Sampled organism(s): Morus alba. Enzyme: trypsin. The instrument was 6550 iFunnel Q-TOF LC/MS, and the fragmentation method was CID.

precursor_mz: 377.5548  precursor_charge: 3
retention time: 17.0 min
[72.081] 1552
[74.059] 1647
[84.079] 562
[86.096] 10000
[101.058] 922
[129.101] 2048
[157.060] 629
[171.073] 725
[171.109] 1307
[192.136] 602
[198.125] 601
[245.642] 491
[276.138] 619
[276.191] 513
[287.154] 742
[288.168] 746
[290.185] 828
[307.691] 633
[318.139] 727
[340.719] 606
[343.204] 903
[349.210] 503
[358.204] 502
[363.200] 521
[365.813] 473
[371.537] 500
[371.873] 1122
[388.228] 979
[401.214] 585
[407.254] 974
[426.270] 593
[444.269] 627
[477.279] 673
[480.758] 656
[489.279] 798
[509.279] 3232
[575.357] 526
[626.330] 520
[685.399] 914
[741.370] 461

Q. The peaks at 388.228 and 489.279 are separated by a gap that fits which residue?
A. A residue mass of 101.048, that of threonine (T), matches the observed gap of 101.051.

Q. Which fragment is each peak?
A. {"imm V": 72.08, "imm L/I": 86.10, "M[Oxidation]K internal": 276.14, "y(7)^2+": 343.20, "b(7)-H2O^2+": 363.20, "precursor-NH3^3+": 371.87, "y(4)": 388.23, "y(8)^2+": 407.25, "KPVT internal": 426.27, "y(10)-CH4SO^2+": 477.28, "y(5)": 489.28, "y(10)^2+": 509.28, "y(7)": 685.40}

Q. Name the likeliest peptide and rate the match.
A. LGM[Oxidation]KPVTGVGR, 90%